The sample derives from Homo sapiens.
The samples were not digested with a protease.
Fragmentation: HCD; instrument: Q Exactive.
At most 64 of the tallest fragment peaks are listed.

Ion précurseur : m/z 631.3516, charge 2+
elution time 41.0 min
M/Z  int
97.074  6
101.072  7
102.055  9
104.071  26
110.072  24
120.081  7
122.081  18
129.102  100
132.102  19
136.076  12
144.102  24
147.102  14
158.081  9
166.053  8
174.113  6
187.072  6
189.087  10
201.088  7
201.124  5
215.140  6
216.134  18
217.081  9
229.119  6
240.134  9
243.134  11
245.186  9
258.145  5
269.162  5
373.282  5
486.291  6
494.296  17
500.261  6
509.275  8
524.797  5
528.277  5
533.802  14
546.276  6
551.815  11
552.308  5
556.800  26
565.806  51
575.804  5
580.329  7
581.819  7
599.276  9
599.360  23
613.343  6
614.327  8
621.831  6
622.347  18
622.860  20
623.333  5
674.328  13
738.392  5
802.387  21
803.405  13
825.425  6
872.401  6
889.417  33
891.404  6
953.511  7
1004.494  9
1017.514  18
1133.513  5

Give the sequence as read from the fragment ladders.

Taking the precursor at m/z 631.3516 with its charge of 2+, we get a neutral mass of 1260.689 Da.

y series | from C-terminus | start H2O + H+ (19.018):
y1 132.102: +113.084 = L/I
y2 245.186: +113.084 = L/I
y3 373.282: +128.096 = K
The gap from the last y ion to the whole peptide (MH+) is 888.41, which corresponds to an unresolved gap

Take a proton (1.007) as the start and read the b series from the N-terminus:
b 546.276: +545.269 = an unresolved gap
b 674.328: +128.052 = Q
b 802.387: +128.059 = Q
b 889.417: +87.030 = S
b 1017.514: +128.097 = K
MH+ less water exceeds the last b ion by 226.17, corresponding to a mass that would fit L/I + L/I

From these steps alone: (545.269 Da)QQSKLL. L = Leu or Ile.

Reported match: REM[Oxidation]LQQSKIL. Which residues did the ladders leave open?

545.269 Da is REM[Oxidation]L, whose residues add up to 545.263.
The peptide's calculated mass is 1260.686 Da.

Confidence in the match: 99%
Matched peaks: {"imm(Q)": 101.072, "imm(E)": 102.055, "y1+": 132.102, "y2+": 245.186, "y3+": 373.282, "b8-H2O++": 500.261, "b4+": 546.276, "b9-H2O++": 556.800, "b9++": 565.806, "parent-H2O++": 622.347, "b5+": 674.328, "b6-CH4SO+": 738.392, "b6+": 802.387, "b7-CH4SO+": 825.425, "b7-NH3+": 872.401, "b7+": 889.417, "b8-CH4SO+": 953.511, "b8+": 1017.514}